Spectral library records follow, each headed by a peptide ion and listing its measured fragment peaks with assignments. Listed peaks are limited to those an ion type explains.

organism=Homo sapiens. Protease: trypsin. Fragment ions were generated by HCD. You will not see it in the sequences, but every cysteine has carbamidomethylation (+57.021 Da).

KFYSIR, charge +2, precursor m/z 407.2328
120.081:35 Imm-F
136.075:17 Imm-Y
158.092:21 y1-NH3
173.128:17 internal SI-CO
175.118:96 y1
201.122:15 internal SI
258.159:28 b2-H2O
259.142:31 b2-NH3
271.175:23 y2-NH3
276.170:26 b2
283.143:21 internal FY-CO
288.202:16 y2
311.137:16 internal FY
358.207:29 y3-NH3
375.234:109 y3
380.159:15 internal FYS-H2O
398.169:18 internal FYS
398.227:16 p-H2O++
398.720:184 p-NH3++
421.223:11 b3-H2O
520.286:17 y4-H2O
521.272:30 y4-NH3
538.297:638 y4
667.354:13 y5-H2O
668.339:29 y5-NH3
685.364:999 y5
Estimated confidence: 0.99